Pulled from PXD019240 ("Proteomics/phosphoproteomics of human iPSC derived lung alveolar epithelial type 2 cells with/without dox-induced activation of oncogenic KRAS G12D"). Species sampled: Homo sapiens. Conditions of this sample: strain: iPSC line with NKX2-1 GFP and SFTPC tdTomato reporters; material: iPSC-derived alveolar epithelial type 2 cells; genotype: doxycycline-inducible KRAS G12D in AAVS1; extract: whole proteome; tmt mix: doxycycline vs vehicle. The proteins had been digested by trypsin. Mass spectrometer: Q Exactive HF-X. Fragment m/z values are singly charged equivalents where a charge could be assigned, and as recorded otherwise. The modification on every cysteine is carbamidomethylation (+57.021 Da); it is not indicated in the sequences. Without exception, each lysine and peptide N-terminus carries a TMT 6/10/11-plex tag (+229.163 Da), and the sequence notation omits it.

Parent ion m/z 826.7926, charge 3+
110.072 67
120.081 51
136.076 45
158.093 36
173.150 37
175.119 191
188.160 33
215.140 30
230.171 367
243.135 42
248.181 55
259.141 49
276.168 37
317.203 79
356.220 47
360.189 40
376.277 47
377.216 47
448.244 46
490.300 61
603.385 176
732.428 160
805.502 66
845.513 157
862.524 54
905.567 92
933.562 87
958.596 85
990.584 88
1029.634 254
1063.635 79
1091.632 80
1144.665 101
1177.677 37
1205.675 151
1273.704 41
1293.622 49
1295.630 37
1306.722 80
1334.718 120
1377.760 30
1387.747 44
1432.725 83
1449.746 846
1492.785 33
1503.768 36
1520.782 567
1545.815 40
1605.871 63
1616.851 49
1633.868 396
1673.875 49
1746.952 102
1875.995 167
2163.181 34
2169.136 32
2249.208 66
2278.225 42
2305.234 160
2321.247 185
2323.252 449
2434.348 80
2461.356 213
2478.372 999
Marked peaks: 2478.372: precursor; 1449.746: b10; 1520.782: b11; 1633.868: b12; 230.171: tag ion; 1029.634: y9; 175.119: y1; 603.385: y5; 1875.995: b14; 732.428: y6; 845.513: y7; 1205.675: b8; 1334.718: b9; 1746.952: b13; 1144.665: y10; 905.567: a5; 990.584: b6; 933.562: b5; 958.596: y8; 1432.725: b10-NH3; 1091.632: b7; 1306.722: a9; 1063.635: a7; 317.203: b1; 805.502: b3; 1605.871: a12; 490.300: y4; 862.524: b4; 1616.851: y15; 1673.875: y16; 259.141: y2-NH3; 356.220: int LIE; 377.216: y3; 448.244: b2; 1387.747: y12; 243.135: int IE; 1273.704: y11; 360.189: y3-NH3; 1545.815: y14; 276.168: y2; 1177.677: a8; 1503.768: b11-NH3; 158.093: y1-NH3; 1492.785: a11; 215.140: int LT
Top hit: SMKGAGTNEDALIEILTTR [0.99]
Bonds covered: 18 of 18 | Source protein: Annexin A3 (ANXA3, P12429) | Protein positions: 102-120 | Protein's organism: Homo sapiens | Measured neutral mass: 2477.356 Da | Residues whose order the peaks leave open: none